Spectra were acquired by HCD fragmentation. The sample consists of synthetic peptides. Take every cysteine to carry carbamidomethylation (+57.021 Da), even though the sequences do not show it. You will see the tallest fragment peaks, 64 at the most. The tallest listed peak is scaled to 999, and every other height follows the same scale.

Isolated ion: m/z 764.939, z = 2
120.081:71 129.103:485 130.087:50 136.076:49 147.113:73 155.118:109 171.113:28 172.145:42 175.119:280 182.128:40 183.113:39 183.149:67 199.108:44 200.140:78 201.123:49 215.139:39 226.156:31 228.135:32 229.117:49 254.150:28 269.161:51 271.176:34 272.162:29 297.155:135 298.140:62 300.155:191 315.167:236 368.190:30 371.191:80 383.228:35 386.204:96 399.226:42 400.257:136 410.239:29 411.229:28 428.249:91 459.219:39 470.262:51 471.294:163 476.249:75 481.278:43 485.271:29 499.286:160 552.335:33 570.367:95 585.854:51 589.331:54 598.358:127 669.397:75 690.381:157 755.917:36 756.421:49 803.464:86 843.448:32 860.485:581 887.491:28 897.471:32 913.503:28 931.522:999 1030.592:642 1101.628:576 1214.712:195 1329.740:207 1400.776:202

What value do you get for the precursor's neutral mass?
The neutral mass is 1527.863 Da, from (m/z − 1.00728) × 2.

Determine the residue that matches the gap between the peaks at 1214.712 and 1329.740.
The gap equals 115.028 and corresponds to aspartate (D), which has a residue mass of 115.027.

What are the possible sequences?
KADLAVAGLTITAER (prob. 99%)

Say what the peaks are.
175.119 -> y1; 476.249 -> y4; 589.331 -> y5; 690.381 -> y6; 803.464 -> y7; 860.485 -> y8; 931.522 -> y9; 1030.592 -> y10; 1101.628 -> y11; 1214.712 -> y12; 1329.740 -> y13; 1400.776 -> y14; 200.140 -> b2; 315.167 -> b3; 428.249 -> b4; 499.286 -> b5; 598.358 -> b6; 669.397 -> b7; 459.219 -> y4-17; 913.503 -> y9-18; 182.128 -> b2-18; 183.113 -> b2-17; 297.155 -> b3-18; 298.140 -> b3-17; 410.239 -> b4-18; 411.229 -> b4-17; 481.278 -> b5-18; 172.145 -> a2; 400.257 -> a4; 471.294 -> a5; 756.421 -> p-17^2+; 171.113 -> internal AV; 201.123 -> internal DL-28; 215.139 -> internal LT; 228.135 -> internal VAG; 229.117 -> internal DL; 254.150 -> internal GLT-18; 272.162 -> internal GLT; 300.155 -> internal ADL; 371.191 -> internal ADLA; 399.226 -> internal DLAV